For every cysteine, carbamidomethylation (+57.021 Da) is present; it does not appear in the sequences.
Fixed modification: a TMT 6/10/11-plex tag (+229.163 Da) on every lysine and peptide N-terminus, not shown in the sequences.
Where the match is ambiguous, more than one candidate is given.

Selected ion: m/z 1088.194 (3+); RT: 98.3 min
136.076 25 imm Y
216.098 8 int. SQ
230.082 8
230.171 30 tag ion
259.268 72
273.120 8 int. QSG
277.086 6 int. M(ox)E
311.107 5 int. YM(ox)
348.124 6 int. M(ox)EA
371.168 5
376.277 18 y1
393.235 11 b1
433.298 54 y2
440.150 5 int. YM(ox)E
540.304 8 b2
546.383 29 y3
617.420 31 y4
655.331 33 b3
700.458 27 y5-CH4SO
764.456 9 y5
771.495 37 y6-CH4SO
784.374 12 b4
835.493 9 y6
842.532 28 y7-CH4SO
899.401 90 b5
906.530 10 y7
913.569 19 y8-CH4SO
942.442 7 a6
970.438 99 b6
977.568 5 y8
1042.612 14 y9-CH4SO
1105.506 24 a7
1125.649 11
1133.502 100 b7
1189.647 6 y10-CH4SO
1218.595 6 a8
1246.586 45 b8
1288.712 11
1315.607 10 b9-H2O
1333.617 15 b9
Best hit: YFDEDAYLSQSGQLYM(ox)EAAAM(ox)ALGK, near certain, 99%
Elemental formula: C139[13C]8H222N30[15N]2O47S2
Calculated mass: 3261.5616 Da
Explained intensity: 89%
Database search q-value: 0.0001
Protein's organism: Bacillus subtilis

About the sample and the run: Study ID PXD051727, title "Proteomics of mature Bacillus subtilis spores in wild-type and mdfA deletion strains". The origin of the sample is Bacillus subtilis PY79. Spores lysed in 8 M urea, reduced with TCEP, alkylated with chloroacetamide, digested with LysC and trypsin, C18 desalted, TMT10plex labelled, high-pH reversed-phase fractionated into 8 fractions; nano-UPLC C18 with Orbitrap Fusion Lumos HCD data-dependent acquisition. Peptides were generated by digestion with trypsin.